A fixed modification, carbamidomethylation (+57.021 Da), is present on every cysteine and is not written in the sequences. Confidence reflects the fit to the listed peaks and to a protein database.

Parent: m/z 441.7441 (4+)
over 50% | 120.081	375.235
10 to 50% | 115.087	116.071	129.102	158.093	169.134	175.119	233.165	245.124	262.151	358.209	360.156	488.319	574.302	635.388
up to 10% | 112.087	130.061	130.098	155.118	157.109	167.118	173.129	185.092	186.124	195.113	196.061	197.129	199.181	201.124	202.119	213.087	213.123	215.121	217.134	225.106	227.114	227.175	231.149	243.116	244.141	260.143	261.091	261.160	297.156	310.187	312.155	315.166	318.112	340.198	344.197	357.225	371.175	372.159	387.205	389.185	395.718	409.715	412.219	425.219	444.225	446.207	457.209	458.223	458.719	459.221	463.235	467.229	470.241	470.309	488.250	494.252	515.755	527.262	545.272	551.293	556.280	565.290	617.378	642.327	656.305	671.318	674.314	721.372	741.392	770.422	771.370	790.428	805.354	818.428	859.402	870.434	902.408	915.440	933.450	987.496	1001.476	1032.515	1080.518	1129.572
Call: KMEGKPFDPVFILSR (99%)
Chemical formula: C82H130N20O21S
Theoretical neutral mass: 1762.9440 Da
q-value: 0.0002
Protein: Cytochrome P450 2F2 (Cyp2f2, P33267)
Location: 159-173
Order taken from the database: K1-M2, P6-F7
Ions assigned: 112.087: R-NH3 immonium | 120.081: F immonium | 157.109: y1-H2O | 158.093: y1-NH3 | 169.134: int. PV-CO | 173.129: int. LS-CO | 175.119: y1 | 185.092: int. DP-CO | 186.124: int. GK | 197.129: int. PV | 199.181: int. IL-CO | 201.124: int. LS | 213.087: int. DP | 227.175: int. IL | 233.165: int. FI-CO | 243.116: b2-NH3 | 244.141: y2-H2O | 245.124: y2-NH3 | 260.143: b2 | 261.091: int. ME | 261.160: int. FI | 262.151: y2 | 297.156: int. EGK-H2O | 312.155: int. DPV | 315.166: int. EGK | 318.112: int. MEG | 344.197: int. PVF | 357.225: y3-H2O | 358.209: y3-NH3 | 360.156: int. PFD | 371.175: b3-H2O | 372.159: b3-NH3 | 375.235: y3 | 389.185: b3 | 409.715: b7^2 | 412.219: int. EGKP | 446.207: b4 | 457.209: int. PFDP | 458.223: b8-H2O^2 | 458.719: b8-NH3^2 | 459.221: int. FDPV | 467.229: b8^2 | 470.309: y4-H2O | 488.250: int. KPFD | 488.319: y4 | 515.755: b9^2 | 556.280: b10-H2O^2 | 565.290: b10^2 | 574.302: b5 | 617.378: y5-H2O | 635.388: y5 | 790.428: a7 | 818.428: b7 | 915.440: b8-H2O | 933.450: b8 | 1129.572: b10

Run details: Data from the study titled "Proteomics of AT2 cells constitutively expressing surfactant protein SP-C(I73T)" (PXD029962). The sample was obtained from Mus musculus. Conditions of this sample: strain: C57BL/6J; material: isolated lung alveolar type 2 cells; genotype: Sftpc I73T knock-in (I73T/CreERT). The enzyme used for digestion was trypsin. For these measurements the instrument was Q Exactive HF and fragmentation was done by HCD.